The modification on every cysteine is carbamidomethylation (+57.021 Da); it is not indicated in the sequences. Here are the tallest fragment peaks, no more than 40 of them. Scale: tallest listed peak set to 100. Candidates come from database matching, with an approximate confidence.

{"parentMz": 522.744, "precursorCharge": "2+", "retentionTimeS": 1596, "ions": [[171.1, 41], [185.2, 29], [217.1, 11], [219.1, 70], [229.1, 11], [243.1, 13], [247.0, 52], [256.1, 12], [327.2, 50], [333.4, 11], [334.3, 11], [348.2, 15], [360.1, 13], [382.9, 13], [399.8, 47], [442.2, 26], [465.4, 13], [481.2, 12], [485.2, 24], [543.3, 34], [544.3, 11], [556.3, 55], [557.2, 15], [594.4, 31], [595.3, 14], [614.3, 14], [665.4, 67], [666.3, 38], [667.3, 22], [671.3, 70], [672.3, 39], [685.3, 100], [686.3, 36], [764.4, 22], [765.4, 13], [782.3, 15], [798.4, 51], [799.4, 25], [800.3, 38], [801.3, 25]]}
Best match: DMIEAHYR(+10)
P(correct): 99%
Theoretical neutral mass: 1043.4734 Da
Bonds covered: 7 of 7
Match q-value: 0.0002
Protein: Glutamine synthetase (GLN1, P32288)
Position in protein: 171-178
Taxon: Saccharomyces cerevisiae
Stretches of unproven order: none
Annotation: [(185.2, "y1"), (219.1, "a2"), (229.1, "b2-H2O"), (247.0, "b2"), (348.2, "y2"), (360.1, "b3"), (399.8, "y6^2+"), (465.4, "y7^2+"), (485.2, "y3"), (556.3, "y4"), (557.2, "y4 isotope"), (685.3, "y5"), (686.3, "y5 isotope"), (798.4, "y6"), (799.4, "y6 isotope")]

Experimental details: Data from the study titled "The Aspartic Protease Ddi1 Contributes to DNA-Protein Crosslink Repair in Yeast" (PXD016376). The specimen is from Saccharomyces cerevisiae. Recorded for this sample: material: chromatin fraction. Enzymatic digestion was performed using trypsin. MS2 spectra: HCD, acquired on Orbitrap Fusion. MS2 resolution: low (0.5 m/z tolerance).